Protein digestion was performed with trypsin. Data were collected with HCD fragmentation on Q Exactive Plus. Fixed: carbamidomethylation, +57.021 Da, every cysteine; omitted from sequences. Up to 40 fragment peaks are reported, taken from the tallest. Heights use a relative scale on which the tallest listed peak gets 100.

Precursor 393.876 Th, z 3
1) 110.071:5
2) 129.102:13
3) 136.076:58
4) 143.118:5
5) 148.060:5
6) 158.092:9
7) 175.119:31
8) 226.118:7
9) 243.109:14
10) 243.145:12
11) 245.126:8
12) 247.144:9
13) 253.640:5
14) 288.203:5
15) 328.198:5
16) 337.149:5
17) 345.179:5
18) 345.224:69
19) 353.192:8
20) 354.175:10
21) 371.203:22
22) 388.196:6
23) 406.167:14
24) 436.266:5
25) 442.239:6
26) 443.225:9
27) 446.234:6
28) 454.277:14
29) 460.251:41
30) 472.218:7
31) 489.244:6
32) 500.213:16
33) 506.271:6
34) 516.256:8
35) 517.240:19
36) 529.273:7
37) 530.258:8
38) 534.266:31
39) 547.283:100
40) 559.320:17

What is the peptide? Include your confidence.
KNQYVSN[Deamidated]GLR (confident, 99%)

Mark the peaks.
136.076 (imm(Y)) | 158.092 (y1-NH3) | 175.119 (y1) | 226.118 (b2-NH3) | 243.109 (int(NQ)) | 243.145 (b2) | 288.203 (y2) | 328.198 (y3-NH3) | 345.224 (y3) | 353.192 (b3-H2O) | 354.175 (b3-NH3) | 371.203 (b3) | 388.196 (prec-NH3+++) | 442.239 (y4-H2O) | 443.225 (y4-NH3) | 460.251 (y4) | 506.271 (a4) | 516.256 (b4-H2O) | 517.240 (b4-NH3) | 529.273 (y5-H2O) | 530.258 (y5-NH3) | 534.266 (b4) | 547.283 (y5)